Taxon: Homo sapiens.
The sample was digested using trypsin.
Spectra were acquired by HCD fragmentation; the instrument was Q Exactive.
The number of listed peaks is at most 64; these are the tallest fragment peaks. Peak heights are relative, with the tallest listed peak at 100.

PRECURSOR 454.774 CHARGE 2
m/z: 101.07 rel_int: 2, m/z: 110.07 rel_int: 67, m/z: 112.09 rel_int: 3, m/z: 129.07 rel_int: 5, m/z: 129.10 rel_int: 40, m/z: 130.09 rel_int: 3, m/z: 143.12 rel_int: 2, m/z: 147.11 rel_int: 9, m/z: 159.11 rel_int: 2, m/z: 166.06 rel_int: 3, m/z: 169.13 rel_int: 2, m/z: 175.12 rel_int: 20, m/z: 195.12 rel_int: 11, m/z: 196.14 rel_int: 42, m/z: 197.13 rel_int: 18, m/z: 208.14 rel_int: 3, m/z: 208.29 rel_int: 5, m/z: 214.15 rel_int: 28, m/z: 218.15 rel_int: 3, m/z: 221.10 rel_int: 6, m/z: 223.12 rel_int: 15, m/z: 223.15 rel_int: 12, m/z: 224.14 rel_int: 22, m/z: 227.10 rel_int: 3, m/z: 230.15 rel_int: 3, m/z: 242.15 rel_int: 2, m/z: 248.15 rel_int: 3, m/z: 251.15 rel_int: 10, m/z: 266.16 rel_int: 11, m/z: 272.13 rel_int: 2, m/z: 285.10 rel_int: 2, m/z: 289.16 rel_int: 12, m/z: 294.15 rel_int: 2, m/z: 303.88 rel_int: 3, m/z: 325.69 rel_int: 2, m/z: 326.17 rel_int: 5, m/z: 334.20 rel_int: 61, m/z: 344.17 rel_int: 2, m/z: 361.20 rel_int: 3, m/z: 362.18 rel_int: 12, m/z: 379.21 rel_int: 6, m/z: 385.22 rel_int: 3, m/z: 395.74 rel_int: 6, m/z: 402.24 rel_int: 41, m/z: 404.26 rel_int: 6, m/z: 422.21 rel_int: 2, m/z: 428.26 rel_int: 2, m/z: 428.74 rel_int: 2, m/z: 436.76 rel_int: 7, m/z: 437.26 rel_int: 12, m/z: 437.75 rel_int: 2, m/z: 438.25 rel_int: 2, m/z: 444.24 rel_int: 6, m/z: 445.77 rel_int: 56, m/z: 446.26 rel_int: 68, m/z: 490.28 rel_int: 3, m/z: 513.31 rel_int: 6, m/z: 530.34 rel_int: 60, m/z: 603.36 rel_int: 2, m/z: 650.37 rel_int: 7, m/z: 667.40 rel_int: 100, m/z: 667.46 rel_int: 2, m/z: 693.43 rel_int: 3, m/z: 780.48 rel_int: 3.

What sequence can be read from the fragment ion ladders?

The precursor m/z of 454.774 at charge 2+ translates to a neutral mass of 907.533 Da.

From a start of water plus a proton (19.018), the y ions read from the C-terminal end:
y1 175.12: +156.10 = R
y2 289.16: +114.04 = N
y3 402.24: +113.08 = L/I
y4 530.34: +128.10 = K
y5 667.40: +137.06 = H
y6 780.48: +113.08 = L/I
Spacing between the final y ion and MH+: 128.06 = Q

b ladder, read from the N-terminal end, beginning with a proton (1.007):
b2 242.15: +241.14 = a mass that would fit L/I + Q
b3 379.21: +137.06 = H

The matching sequence is QIHKLNR, which has a calculated mass of 907.535 Da. Note that the steps do not separate L from I.

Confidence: 95%
Explained peaks:
mz,ion
175.12,y1
289.16,y2
402.24,y3
530.34,y4
667.40,y5
334.20,y5(2+)
780.48,y6
242.15,b2
379.21,b3
272.13,y2-17
385.22,y3-17
513.31,y4-17
650.37,y5-17
325.69,y5-17(2+)
224.14,b2-18
361.20,b3-18
362.18,b3-17
490.28,b4-17
603.36,b5-17
101.07,a1
214.15,a2
445.77,parent-18(2+)
446.26,parent-17(2+)
223.15,int(IH-28)
251.15,int(IH)
266.16,int(HK)
110.07,imm H
112.09,imm R-17